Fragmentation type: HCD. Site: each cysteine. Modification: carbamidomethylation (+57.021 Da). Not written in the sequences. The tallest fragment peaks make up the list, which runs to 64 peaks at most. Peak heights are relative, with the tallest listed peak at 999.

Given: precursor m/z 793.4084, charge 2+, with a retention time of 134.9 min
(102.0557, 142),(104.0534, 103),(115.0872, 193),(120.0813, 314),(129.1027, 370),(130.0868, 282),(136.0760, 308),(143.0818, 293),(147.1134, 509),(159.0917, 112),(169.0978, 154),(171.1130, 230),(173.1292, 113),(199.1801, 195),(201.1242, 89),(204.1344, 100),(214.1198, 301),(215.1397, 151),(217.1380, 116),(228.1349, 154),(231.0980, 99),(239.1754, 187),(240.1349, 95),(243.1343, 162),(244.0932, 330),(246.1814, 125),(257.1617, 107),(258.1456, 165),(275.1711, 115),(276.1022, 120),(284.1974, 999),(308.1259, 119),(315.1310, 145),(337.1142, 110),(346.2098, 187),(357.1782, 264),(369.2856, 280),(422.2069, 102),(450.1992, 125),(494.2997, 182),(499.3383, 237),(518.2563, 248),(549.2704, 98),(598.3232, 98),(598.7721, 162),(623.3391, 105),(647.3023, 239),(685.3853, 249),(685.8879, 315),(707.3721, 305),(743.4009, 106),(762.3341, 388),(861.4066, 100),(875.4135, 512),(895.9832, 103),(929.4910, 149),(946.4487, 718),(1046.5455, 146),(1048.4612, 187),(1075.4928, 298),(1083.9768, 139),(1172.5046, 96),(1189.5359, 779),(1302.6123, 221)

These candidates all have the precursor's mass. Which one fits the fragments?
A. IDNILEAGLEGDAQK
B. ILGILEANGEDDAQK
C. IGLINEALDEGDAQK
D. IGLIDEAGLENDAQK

(C)

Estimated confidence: 99%
Assigned peaks:
102.0557  E immonium
129.1027  y1-H2O
130.0868  y1-NH3
147.1134  y1
171.1130  b2
228.1349  IN internal
244.0932  NE internal
257.1617  y2-H2O
258.1456  y2-NH3
275.1711  y2
284.1974  b3
315.1310  NEA internal
346.2098  y3
357.1782  INE internal
494.2997  b5-NH3
518.2563  y5
623.3391  b6-NH3
647.3023  y6
762.3341  y7
875.4135  y8
946.4487  y9
1075.4928  y10
1172.5046  y11-NH3
1189.5359  y11
1302.6123  y12